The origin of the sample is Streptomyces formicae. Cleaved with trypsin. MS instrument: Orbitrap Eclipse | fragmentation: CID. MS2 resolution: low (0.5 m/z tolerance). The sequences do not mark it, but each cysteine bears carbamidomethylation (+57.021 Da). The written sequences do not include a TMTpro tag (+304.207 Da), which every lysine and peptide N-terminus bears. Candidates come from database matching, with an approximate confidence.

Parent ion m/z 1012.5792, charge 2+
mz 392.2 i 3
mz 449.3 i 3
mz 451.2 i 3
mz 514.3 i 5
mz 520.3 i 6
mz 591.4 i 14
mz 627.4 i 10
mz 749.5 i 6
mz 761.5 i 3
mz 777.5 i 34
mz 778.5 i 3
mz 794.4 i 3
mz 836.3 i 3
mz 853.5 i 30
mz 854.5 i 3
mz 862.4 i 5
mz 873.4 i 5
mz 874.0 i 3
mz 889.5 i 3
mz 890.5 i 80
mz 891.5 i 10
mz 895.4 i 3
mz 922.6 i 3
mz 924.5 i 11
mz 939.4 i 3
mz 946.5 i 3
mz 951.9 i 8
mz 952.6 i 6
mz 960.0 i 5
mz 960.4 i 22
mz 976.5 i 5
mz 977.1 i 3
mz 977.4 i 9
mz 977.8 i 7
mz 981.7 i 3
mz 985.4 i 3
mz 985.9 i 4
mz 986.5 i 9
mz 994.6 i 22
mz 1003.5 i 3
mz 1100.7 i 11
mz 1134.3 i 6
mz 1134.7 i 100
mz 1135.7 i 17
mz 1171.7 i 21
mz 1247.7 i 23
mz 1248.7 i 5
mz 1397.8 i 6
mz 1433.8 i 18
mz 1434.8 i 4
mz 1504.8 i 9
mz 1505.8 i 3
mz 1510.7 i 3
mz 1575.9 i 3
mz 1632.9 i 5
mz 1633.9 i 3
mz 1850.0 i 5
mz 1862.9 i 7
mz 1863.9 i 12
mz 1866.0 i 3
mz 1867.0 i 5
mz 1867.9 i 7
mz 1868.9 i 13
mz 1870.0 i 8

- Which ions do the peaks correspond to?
  y4	514.3
y5 +L	627.4
y7 +PE	853.5
y8 +A	924.5
y10 +PI	1134.7
y11 +L	1247.7
y12 +W	1433.8
y13 +A	1504.8
y14 +A	1575.9
y15 +G	1632.9
b1 +S	392.2
b2 +G	449.3
b3 +A	520.3
b4 +A	591.4
b5 +W	777.5
b6 +L	890.5
b8 +PI	1100.7
b9 +A	1171.7
b11 +PE	1397.8
b12 +L	1510.7
b15 +PLE	1850.0
a5	749.5
precursor-H2O²⁺	1003.5
b5 M+1	778.5
y7 M+1	854.5
b6 M+1	891.5
y10 M+1	1135.7
y11 M+1	1248.7
y12 M+1	1434.8
y13 M+1	1505.8
y15 M+1	1633.9

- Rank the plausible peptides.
  SGAAWLPIAPELPLER
Posterior probability: 99%